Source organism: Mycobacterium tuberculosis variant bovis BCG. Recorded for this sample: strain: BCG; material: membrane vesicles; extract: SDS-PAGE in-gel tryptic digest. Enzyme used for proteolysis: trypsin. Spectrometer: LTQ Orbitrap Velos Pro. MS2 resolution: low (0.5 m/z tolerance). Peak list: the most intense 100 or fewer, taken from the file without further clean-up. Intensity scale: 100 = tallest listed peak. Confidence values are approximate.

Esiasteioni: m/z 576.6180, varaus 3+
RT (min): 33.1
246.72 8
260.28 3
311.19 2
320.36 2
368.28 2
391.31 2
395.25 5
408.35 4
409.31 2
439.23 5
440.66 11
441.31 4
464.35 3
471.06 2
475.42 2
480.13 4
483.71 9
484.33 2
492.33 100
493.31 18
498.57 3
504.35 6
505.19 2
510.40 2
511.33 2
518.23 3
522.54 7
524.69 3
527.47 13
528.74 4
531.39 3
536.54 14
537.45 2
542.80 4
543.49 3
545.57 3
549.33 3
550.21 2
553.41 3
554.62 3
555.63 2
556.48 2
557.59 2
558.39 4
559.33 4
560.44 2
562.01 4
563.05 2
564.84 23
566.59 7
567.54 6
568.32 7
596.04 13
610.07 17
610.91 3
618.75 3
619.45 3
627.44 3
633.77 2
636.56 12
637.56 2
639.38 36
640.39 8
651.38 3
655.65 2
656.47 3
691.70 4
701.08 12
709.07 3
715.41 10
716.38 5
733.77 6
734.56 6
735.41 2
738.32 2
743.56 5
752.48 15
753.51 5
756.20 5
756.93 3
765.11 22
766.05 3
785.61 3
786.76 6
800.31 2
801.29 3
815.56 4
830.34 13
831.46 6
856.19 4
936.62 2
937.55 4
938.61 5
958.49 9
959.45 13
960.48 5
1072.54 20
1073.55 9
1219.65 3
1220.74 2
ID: QAQEEFDKLFPGYR, probability 0.99
Mods: none | Chemical formula: C79H114N20O24 | Cleavages seen: 8 of 13 | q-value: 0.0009 | Protein's organism: Mycobacterium tuberculosis | Precursor neutral mass: 1726.832 Da | Order taken from the database: Q1-A2, E5-D7, G12-R14
Ions assigned:
* 395.25 = y3
* 492.33 = y4
* 246.72 = y4^2
* 639.38 = y5
* 752.48 = y6
* 440.66 = y7^2
* 636.56 = y10^2
* 701.08 = y11^2
* 765.11 = y12^2
* 715.41 = b6-H2O
* 830.34 = b7-H2O
* 958.49 = b8-H2O
* 959.45 = b8-NH3
* 1072.54 = b9-NH3
* 536.54 = b9-H2O^2
* 610.07 = b10-H2O^2
* 493.31 = y4 13C
* 640.39 = y5 13C
* 753.51 = y6 13C
* 831.46 = b7-H2O 13C
* 960.48 = b8-NH3 13C
* 1073.55 = b9-NH3 13C